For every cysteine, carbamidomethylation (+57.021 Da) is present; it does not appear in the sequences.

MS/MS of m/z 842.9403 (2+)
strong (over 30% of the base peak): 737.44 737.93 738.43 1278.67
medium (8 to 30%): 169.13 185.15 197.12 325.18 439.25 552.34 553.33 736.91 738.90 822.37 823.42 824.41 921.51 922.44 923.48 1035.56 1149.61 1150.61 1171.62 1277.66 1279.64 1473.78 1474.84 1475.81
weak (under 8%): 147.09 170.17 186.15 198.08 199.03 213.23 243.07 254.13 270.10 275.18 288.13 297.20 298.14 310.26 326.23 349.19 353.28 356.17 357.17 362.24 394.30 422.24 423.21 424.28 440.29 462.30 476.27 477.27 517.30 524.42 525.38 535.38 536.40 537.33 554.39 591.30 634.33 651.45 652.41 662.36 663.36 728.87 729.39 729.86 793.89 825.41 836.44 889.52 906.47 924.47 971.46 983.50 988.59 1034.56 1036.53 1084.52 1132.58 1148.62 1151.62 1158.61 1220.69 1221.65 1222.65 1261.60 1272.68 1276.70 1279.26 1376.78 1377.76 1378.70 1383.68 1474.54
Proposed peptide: VIPVGANIVCADNSGAK
Conf.: 0.90
Mods: only the fixed ones
Chemical formula: C71H121N21O24S
Precursor mass error: +2.8 ppm
Intensity explained: 14%
Bonds covered: 13 of 16
Source protein: Large ribosomal subunit protein uL14 (rpl14, A9A5I5)
Residues: 19-35
Observed mass: 1683.866 Da
Peak labels:
ion	m/z
y1+	147.09
a2+	185.15
b2+	213.23
y3+	275.18
b3+	310.26
y4+	362.24
y5+	476.27
y6+	591.30
b7-NH3+	634.33
b7+	651.45
y7+	662.36
y15++	736.91
y8+	822.37
y9+	921.51
y10+	1034.56
y11+	1148.62
y13+	1276.70

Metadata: The sample is from Nitrosopumilus maritimus SCM1. Conditions of this sample: strain: SCM1; material: whole cells; medium: trace metal clean medium with 1 mM ammonia. The proteins underwent trypsin digestion. MS/MS acquired on Orbitrap Fusion. Fragments were measured at unit resolution, so match them within 0.5 m/z.